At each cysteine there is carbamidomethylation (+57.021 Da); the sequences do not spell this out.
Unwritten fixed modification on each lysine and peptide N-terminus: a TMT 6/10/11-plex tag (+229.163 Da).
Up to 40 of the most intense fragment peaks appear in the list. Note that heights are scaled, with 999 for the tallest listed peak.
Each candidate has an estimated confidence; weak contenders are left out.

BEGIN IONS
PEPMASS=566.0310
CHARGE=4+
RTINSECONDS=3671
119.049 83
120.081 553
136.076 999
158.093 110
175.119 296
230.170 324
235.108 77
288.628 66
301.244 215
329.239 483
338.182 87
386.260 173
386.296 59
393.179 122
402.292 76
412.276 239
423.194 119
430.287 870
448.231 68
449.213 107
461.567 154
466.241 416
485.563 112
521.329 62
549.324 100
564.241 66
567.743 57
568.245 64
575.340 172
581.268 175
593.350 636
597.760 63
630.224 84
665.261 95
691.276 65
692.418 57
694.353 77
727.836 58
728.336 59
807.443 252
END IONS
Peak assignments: y1 (175.119), y2 (338.182), y3 (466.241), y4 (581.268), y5 (694.353), y9^2 (597.760), y11^2 (727.836), b1 (329.239), b2 (430.287), b3 (593.350), b4 (692.418), b5 (807.443), y1-NH3 (158.093), y3-H2O (448.231), y3-NH3 (449.213), y4-NH3 (564.241), b2-H2O (412.276), b3-H2O (575.340), a1 (301.244), a2 (402.292), int(AY) (235.108), imm. F (120.081), imm. Y (136.076), whole tag (230.170), y11^2 13C (728.336)
Sequence: VTYVDFLAYDILDQYR + a calcium ion in place of two protons (+37.947 Da) (site open) [probable]
Measured neutral mass: 2260.095 Da

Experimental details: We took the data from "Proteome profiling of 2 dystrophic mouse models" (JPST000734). The sample analysed here came from Mus musculus. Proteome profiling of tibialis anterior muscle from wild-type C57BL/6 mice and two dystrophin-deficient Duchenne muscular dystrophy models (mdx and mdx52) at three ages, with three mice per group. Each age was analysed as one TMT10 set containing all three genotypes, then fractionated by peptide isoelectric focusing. Protein cleavage by trypsin. Measured on Q Exactive (HCD).